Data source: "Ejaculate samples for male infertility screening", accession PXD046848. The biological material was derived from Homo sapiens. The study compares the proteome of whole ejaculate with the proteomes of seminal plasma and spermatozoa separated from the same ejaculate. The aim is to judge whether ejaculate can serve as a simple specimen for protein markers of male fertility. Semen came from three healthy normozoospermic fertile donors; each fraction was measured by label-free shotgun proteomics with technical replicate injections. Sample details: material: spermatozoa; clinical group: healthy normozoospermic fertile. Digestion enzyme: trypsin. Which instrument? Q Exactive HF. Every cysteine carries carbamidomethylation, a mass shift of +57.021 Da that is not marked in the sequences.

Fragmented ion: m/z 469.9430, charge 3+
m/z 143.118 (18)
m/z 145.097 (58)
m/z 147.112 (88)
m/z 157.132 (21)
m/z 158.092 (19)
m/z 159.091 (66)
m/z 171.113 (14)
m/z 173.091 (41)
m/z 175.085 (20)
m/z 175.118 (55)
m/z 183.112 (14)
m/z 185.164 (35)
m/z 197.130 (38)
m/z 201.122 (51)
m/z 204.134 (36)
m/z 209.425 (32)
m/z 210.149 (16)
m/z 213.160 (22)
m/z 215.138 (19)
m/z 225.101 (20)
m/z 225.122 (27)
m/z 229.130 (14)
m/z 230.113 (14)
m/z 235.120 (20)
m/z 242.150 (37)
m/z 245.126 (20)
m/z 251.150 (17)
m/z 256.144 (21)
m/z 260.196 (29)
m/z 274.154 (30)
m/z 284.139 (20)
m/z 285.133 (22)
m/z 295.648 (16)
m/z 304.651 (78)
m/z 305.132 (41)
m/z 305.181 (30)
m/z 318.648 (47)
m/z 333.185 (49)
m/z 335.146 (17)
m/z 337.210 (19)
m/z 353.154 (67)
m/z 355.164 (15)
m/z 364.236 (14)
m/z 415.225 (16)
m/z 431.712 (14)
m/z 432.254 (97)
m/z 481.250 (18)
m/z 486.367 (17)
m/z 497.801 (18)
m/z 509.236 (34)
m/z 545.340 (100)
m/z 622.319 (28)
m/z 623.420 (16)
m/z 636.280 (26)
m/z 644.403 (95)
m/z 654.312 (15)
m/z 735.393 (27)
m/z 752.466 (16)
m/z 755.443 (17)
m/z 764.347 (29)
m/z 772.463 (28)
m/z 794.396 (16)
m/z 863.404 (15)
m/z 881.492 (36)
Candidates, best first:
1. LQTALEEHLILK (near certain, 99%)
Modifications: none | Molecular formula: C64H110N16O19 | Precursor error: -4.4 ppm | Bonds covered: 8 of 11 | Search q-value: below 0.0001 | Species: Homo sapiens | Measured neutral mass: 1406.807 Da
Fragment assignments:
y1 147.112
b2-NH3 225.122
b2 242.150
y2 260.196
y7-H2O²⁺ 432.254
y4 486.367
y8²⁺ 497.801
y5 623.420
y6 752.466
y7 881.492
Further peaks fit a co-eluting peptide: HSQPWQVLVASR (3+, m/z 469.92): y1 175.118, y3 333.185, b3 353.154, y5 545.340, y6 644.403, b6 764.347, y7 772.463